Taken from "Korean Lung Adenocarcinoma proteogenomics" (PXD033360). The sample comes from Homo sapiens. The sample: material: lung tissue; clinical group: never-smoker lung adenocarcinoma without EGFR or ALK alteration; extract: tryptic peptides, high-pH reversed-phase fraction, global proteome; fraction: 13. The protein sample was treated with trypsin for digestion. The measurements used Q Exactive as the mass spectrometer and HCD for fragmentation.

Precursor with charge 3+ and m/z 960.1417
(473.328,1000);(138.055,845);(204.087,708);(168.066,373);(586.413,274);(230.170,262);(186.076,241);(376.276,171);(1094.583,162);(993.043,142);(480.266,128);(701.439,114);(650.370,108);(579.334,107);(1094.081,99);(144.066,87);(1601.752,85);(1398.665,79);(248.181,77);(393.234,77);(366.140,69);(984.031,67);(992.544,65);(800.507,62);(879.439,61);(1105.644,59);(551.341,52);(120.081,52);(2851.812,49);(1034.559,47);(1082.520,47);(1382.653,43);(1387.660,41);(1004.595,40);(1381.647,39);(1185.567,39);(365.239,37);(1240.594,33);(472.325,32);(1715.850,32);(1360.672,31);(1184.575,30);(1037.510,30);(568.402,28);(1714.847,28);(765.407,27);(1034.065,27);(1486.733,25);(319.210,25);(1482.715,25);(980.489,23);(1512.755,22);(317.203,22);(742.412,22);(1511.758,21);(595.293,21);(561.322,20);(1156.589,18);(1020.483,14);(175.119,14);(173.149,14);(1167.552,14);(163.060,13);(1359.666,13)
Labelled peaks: 376.28 y1, 473.33 y2, 586.41 y3, 701.44 y4, 800.51 y5, 1004.60 y7, 1105.64 y8, 393.23 b1, 480.27 b2, 579.33 b3, 650.37 b4, 879.44 b6, 980.49 b7, 1037.51 b8, 1184.58 b9, 1398.67 b11, 1511.76 b12, 568.40 y3-18, 561.32 b3-18, 1020.48 b8-17, 1167.55 b9-17, 1381.65 b11-17, 365.24 a1, 551.34 a3, 1156.59 a9, 138.06 oxonium HexNAc fragment, 144.07 oxonium HexNAc fragment, 168.07 oxonium HexNAc-2H2O, 186.08 oxonium HexNAc-H2O, 204.09 oxonium HexNAc, 366.14 oxonium HexHexNAc, 992.54 Y0^2, 1094.08 Y1^2, 120.08 immonium F, 230.17 tag ion, 993.04 Y0^2+i, 1094.58 Y1^2+i, 1382.65 b11-17+i, 1512.76 b12+i
What it could be: {"(tmt)-YSVAN(HexNAc2Hex3)DTGFVDIPK(tmt) selected as M+2": "good, 90%"}
Mods: a TMT 6/10/11-plex tag on the N-terminus, an N-glycan of composition HexNAc2Hex3 on N5 and a TMT 6/10/11-plex tag on K14 | Elemental formula: C119[13C]8H200N20[15N]2O52 | Calculated monoisotopic mass: 2875.3891 Da | Explained intensity: 87% | Cleavages seen: 12 of 13 | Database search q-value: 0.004 | Species: Homo sapiens | Precursor neutral mass: 2877.403 Da (M+2 peak)